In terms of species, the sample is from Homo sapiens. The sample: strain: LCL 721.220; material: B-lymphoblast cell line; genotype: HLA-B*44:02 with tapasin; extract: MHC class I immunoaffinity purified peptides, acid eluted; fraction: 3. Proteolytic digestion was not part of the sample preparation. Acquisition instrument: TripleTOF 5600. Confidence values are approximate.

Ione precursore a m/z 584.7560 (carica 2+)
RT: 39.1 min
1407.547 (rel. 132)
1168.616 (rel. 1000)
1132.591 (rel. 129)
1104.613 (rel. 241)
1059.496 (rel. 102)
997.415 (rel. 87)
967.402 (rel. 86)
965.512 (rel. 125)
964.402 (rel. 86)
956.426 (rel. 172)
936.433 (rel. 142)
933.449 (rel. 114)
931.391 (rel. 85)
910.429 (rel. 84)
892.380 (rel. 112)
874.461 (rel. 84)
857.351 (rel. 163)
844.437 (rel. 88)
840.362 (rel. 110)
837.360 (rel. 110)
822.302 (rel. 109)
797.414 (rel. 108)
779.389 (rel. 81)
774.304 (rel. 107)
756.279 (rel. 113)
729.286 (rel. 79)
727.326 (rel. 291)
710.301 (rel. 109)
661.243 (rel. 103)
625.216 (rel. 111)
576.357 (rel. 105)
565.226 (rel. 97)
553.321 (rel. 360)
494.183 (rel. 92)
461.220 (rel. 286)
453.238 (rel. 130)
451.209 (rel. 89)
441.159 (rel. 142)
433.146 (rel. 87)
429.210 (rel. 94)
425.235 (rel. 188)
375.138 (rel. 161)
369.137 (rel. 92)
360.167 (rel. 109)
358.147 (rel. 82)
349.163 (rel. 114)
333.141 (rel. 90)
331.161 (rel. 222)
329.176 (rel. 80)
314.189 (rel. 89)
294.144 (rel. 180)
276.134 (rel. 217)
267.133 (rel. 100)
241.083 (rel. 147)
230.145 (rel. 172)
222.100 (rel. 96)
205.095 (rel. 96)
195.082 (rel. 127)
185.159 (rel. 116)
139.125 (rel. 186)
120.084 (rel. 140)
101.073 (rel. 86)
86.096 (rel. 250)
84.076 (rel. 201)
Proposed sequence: EESSNNLTQF
Match probability: 90%
Alternative assignments: none found
Chemical formula: C48H73N13O21
Monoisotopic mass: 1167.5044 Da
Mass error: -5.9 ppm
Intensity explained: 12%
From protein: Dystonin (DST, Q03001)
Location: 4621-4630
Species: Homo sapiens
Measured neutral mass: 1167.497 Da
Order not shown by the fragments: S3-N6, L7-T8, Q9-F10
Peak annotations:
ion	m/z
immonium L/I	86.10
b2-H2O	241.08
y2-H2O	276.13
y2	294.14
b6	661.24
b8-H2O	857.35
y8	910.43